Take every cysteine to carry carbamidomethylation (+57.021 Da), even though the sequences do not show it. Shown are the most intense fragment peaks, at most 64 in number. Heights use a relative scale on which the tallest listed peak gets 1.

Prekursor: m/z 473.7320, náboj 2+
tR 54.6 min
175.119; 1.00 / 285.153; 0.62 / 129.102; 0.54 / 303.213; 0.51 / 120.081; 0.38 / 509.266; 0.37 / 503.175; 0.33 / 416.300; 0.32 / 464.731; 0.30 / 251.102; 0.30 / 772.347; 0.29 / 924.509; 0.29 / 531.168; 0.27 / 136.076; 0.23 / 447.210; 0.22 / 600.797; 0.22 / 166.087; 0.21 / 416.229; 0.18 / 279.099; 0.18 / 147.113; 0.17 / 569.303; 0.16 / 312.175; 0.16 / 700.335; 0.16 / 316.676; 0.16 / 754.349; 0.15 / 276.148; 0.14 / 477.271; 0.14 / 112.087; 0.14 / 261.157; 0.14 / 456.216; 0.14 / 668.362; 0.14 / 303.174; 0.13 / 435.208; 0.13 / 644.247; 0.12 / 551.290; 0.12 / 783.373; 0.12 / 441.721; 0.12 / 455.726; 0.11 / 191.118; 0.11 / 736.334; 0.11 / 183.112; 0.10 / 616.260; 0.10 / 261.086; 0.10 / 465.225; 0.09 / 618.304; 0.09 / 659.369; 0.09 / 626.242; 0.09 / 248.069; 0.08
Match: DYVELKR, carrying an aluminium ion in place of three protons (+23.958 Da) at an undetermined site
Match probability: 90%
Other possibilities: nothing close
Measured neutral mass: 945.449 Da
Assignments:
- Imm-R-NH3, 112.087
- Imm-Y, 136.076
- y1, 175.119
- a2, 251.102
- b2-H2O, 261.086
- y4-H2O++, 276.148
- b2, 279.099
- y4++, 285.153
- y2, 303.213
- y3, 416.300
- precursor-H2O++, 464.731
- precursor-NH3++, 465.225
- a4, 503.175
- b4, 531.168
- y4-H2O, 551.290
- y4, 569.303
- a5, 616.260
- b5-H2O, 626.242
- b5, 644.247
- y5, 668.362
- b6-H2O, 754.349
- b6, 772.347

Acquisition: Species: Saccharomyces cerevisiae. Experimental condition: material: mitochondria. For digestion, trypsin was used. The experiment used Orbitrap Exploris 480 as its mass spectrometer.